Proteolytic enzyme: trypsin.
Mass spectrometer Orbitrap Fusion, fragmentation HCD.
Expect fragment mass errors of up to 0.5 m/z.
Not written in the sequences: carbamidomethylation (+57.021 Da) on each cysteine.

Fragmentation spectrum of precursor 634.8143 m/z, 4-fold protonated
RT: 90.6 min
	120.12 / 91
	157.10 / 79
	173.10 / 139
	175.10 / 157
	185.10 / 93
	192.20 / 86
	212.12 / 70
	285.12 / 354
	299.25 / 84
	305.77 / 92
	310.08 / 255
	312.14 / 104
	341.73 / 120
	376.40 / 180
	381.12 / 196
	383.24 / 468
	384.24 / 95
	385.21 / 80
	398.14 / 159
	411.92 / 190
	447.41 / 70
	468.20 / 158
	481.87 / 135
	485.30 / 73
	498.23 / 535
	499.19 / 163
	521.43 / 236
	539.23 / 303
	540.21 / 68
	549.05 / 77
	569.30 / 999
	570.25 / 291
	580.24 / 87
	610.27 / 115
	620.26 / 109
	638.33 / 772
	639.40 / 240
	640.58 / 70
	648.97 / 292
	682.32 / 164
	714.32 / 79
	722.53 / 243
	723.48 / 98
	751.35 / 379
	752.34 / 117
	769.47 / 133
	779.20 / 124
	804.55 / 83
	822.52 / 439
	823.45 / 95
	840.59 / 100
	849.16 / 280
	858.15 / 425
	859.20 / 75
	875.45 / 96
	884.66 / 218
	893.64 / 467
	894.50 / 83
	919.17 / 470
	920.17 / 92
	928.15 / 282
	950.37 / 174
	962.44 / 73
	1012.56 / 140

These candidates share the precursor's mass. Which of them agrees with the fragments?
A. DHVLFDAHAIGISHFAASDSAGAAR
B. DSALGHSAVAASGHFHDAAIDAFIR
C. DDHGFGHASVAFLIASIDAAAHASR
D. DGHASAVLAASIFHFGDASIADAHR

D, peptide DGHASAVLAASIFHFGDASIADAHR. Matched b and y ions: 4 for A, 5 for B, 8 for C and 36 for D.

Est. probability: 99%
Peak labels: 175.10 y1 | 312.14 y2 | 383.24 y3 | 192.20 y3²⁺ | 498.23 y4 | 569.30 y5 | 285.12 y5²⁺ | 682.32 y6 | 341.73 y6²⁺ | 769.47 y7 | 1012.56 y10 | 648.97 y12²⁺ | 722.53 y13²⁺ | 779.20 y14²⁺ | 858.15 y16²⁺ | 893.64 y17²⁺ | 173.10 b2 | 310.08 b3 | 381.12 b4 | 468.20 b5 | 539.23 b6 | 638.33 b7 | 751.35 b8 | 376.40 b8²⁺ | 411.92 b9²⁺ | 447.41 b10²⁺ | 928.15 b19²⁺ | 620.26 b7-H2O | 962.44 b11-H2O | 919.17 b19-H2O²⁺ | 610.27 a7 | 822.52 y15²⁺ or b9 | 849.16 b17²⁺ or y16-H2O²⁺ | 875.45 b10-H2O or b18-H2O²⁺ | 884.66 b18²⁺ or y17-H2O²⁺ | 120.12 immonium F | 384.24 y3+i | 499.19 y4+i | 540.21 b6+i | 570.25 y5+i | 639.40 b7+i